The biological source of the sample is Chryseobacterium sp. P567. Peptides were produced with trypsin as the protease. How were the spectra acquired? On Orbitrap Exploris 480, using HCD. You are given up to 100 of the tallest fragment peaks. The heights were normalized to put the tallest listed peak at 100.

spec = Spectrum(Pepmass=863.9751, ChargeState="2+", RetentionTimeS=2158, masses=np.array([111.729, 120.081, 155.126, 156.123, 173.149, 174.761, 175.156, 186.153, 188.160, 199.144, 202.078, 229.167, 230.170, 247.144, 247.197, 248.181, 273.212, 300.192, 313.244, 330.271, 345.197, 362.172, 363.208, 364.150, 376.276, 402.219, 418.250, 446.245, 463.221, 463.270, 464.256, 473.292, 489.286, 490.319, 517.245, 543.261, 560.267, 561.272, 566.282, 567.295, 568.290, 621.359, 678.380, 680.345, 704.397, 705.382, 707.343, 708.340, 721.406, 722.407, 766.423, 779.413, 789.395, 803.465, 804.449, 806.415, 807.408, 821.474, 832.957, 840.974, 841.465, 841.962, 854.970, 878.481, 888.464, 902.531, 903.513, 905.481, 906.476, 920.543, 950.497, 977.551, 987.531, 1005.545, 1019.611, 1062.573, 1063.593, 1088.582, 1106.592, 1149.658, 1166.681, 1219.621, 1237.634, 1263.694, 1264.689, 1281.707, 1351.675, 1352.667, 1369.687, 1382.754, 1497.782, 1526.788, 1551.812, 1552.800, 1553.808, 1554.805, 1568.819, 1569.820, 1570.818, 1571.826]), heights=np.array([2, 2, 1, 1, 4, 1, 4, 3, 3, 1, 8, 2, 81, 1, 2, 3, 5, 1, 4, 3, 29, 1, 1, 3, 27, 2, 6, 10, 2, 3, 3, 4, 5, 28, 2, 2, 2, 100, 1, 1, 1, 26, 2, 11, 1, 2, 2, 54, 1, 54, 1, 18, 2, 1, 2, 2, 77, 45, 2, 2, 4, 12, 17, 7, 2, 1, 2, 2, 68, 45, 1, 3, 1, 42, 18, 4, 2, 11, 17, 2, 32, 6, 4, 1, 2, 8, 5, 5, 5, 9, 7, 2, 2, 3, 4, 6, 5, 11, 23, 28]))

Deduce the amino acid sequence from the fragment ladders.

The precursor at m/z 863.9751, charge 2+, has a neutral mass of 1725.936 Da.

The y ions, taken from the C-terminus, build up from water plus a proton (19.018):
y1 376.276: +357.258 = K(+229.16)
y2 490.319: +114.043 = N
y3 621.359: +131.040 = M
y4 722.407: +101.048 = T
y5 821.474: +99.067 = V
y6 920.543: +99.069 = V
y7 1019.611: +99.068 = V
y8 1166.681: +147.070 = F
y9 1281.707: +115.026 = D
y10 1382.754: +101.047 = T
From: last y ion; to: whole peptide (MH+); difference: 344.19 = D with the terminal +229.16

b ladder (N-terminus first), start = proton (1.007):
b1 345.197: +344.190 = D with the terminal +229.16
b2 446.245: +101.048 = T
b3 561.272: +115.027 = D
b4 708.340: +147.068 = F
b5 807.408: +99.068 = V
b6 906.476: +99.068 = V
b7 1005.545: +99.069 = V
b8 1106.592: +101.047 = T
b9 1237.634: +131.042 = M
b10 1351.675: +114.041 = N
From the last b ion to the whole peptide (MH+, less water): 357.26 = K(+229.16)

The assignment is [TMT6plex]-DTDFVVVTMNK[TMT6plex], and calculation gives its mass as 1725.938 Da.

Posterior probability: 99%
Peaks accounted for: 120.081 -> immonium F, 199.144 -> int VV, 230.170 -> cleaved tag, 247.144 -> int FV, 300.192 -> int VVT, 345.197 -> b1, 362.172 -> int DFV, 364.150 -> int TDF, 376.276 -> y1, 418.250 -> a2, 446.245 -> b2, 463.221 -> int TDFV, 473.292 -> y2-17, 490.319 -> y2, 543.261 -> b3-18, 561.272 -> b3, 621.359 -> y3, 680.345 -> a4, 704.397 -> y4-18, 705.382 -> y4-17, 708.340 -> b4, 722.407 -> y4, 779.413 -> a5, 789.395 -> b5-18, 803.465 -> y5-18, 804.449 -> y5-17, 807.408 -> b5, 821.474 -> y5, 854.970 -> precursor-18^2, 878.481 -> a6, 888.464 -> b6-18, 902.531 -> y6-18, 903.513 -> y6-17, 906.476 -> b6, 920.543 -> y6, 977.551 -> a7, 987.531 -> b7-18, 1005.545 -> b7, 1019.611 -> y7, 1088.582 -> b8-18, 1106.592 -> b8, 1149.658 -> y8-17, 1166.681 -> y8, 1219.621 -> b9-18, 1237.634 -> b9, 1263.694 -> y9-18, 1264.689 -> y9-17, 1281.707 -> y9, 1351.675 -> b10, 1352.667 -> b10 M+1, 1382.754 -> y10